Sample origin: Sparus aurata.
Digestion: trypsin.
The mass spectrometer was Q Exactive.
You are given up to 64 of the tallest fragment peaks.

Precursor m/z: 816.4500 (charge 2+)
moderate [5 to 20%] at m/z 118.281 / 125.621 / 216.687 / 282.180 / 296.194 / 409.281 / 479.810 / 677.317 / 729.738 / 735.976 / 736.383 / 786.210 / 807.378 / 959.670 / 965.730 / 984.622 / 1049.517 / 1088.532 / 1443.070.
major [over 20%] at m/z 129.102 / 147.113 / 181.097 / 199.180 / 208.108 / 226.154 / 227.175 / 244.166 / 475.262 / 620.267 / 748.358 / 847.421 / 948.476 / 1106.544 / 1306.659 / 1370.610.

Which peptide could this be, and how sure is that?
{"LLVSLGTTVASDQTAR": "very high, 99%"}

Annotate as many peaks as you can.
1106.544 (y(11)) | 227.175 (b(2)) | 199.180 (a(2)) | 1306.659 (y(13)) | 748.358 (y(7)) | 948.476 (y(9)) | 475.262 (y(4)) | 847.421 (y(8)) | 1049.517 (y(10)) | 677.317 (y(6)) | 1088.532 (y(11)-H2O)

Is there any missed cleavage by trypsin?
Count: 0.

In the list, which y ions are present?
y4, y6, y7, y8, y9, y10, y11 and y13.